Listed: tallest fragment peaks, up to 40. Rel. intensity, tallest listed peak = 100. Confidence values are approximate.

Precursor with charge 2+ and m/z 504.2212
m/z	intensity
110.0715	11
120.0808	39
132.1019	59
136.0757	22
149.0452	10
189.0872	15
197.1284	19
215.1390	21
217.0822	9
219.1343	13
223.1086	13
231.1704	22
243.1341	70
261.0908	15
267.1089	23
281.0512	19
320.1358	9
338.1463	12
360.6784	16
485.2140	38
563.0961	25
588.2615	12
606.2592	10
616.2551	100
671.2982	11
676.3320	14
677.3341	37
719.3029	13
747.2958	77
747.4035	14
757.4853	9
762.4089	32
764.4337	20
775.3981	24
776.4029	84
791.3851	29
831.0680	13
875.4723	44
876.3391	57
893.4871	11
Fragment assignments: y1 (132.1019), b2 (267.1089), b3 (338.1463), b4 (485.2140), b5 (616.2551), b6 (747.2958), b7 (876.3391), y2-H2O (243.1341), b3-H2O (320.1358), a5 (588.2615), a6 (719.3029), ME internal (261.0908), H immonium (110.0715), F immonium (120.0808)
First choice: HEAFMMEL
Match probability: 0.99
Chemical formula: C44H66N10O13S2
Error: +2.6 ppm
Share of listed intensity explained: 49%
Backbone bonds with an ion: 6 of 7
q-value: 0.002
Protein match: Utrophin (UTRN, P46939)
Protein positions: 352-359
Taxon: Homo sapiens
Measured neutral mass: 1006.428 Da
Residues the ladder does not order: H1-E2

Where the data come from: In terms of species, the sample is from Homo sapiens. Conditions of this sample: material: primary tumor tissue (large intestine); clinical group: colorectal adenocarcinoma; extract: HLA class I peptides (W6/32 immunoprecipitation). The peptides were measured without protease digestion. Mass spectrometer used: Orbitrap Ascend.